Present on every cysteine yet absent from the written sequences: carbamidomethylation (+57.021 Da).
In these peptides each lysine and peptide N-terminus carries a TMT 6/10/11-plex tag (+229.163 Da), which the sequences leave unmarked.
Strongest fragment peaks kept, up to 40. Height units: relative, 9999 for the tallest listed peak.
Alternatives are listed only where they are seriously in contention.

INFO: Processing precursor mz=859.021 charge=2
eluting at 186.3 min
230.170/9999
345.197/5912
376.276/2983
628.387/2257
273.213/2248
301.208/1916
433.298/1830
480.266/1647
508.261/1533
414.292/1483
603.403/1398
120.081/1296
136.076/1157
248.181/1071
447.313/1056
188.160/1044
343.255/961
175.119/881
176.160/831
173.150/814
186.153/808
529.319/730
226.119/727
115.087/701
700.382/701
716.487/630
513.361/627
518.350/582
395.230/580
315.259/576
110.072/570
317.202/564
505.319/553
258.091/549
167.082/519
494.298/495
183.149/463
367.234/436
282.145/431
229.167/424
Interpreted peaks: [(136.076, "imm(Y)"), (230.170, "cleaved tag"), (282.145, "internal PPS"), (317.202, "a1"), (345.197, "b1"), (376.276, "y1"), (395.230, "internal PPSI"), (433.298, "y2"), (480.266, "a2"), (494.298, "internal PPSIV"), (508.261, "b2"), (603.403, "y4"), (716.487, "y5")]
Peptide call: DYPPSIVLGIGK - 99%
Modified residues: only the fixed ones
Formula: C75[13C]8H135N15[15N]2O21
Share of listed intensity explained: 54%
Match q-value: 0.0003
Protein match: Uncharacterized protein (EMIHUDRAFT_465301, R1BKA6)
Protein positions: 57-68
Neutral mass: 1716.027 Da
Residues whose order the peaks leave open: P3-V7, G9-I10

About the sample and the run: Organism of origin: Emiliania huxleyi. Enzyme used for proteolysis: trypsin. Acquisition details: instrument Q Exactive HF, fragmentation HCD.